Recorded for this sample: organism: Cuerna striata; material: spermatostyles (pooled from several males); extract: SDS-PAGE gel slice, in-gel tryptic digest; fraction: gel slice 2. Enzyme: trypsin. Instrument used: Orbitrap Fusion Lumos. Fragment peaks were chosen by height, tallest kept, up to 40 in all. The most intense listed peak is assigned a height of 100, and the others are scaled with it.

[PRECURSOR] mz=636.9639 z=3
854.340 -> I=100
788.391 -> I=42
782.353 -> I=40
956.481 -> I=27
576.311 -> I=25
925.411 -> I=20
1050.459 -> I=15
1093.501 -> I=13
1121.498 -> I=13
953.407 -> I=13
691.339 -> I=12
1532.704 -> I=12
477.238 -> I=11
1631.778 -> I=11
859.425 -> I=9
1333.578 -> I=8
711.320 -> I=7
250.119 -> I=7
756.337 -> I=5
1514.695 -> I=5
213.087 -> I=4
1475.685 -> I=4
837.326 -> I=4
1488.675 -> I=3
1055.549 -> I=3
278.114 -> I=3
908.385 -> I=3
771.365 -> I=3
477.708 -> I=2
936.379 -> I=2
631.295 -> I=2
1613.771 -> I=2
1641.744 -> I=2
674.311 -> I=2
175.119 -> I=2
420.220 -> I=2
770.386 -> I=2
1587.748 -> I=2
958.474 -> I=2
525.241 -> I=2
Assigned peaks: 175.119 (y1) | 420.220 (y4) | 477.238 (y5) | 576.311 (y6) | 691.339 (y7) | 788.391 (y8) | 859.425 (y9) | 956.481 (y10) | 1055.549 (y11) | 1475.685 (y15) | 1532.704 (y16) | 1631.778 (y17) | 278.114 (b2) | 854.340 (b8) | 953.407 (b9) | 1050.459 (b10) | 1121.498 (b11) | 1333.578 (b13) | 674.311 (y7-NH3) | 770.386 (y8-H2O) | 771.365 (y8-NH3) | 1514.695 (y16-H2O) | 1613.771 (y17-H2O) | 936.379 (b9-NH3) | 250.119 (a2) | 925.411 (a9) | 1093.501 (a11) | 631.295 (parent-NH3+++) | 213.087 (int PD)
Candidates, best first:
- NYVGPGIDVPAPDVGTSGR with a calcium ion in place of two protons (+37.947 Da); the site is not settled, 90%
Source protein: Glutamate dehydrogenase (g.30546, A0A1B6F7Z4) | Location: 198-216 | Measured neutral mass: 1907.870 Da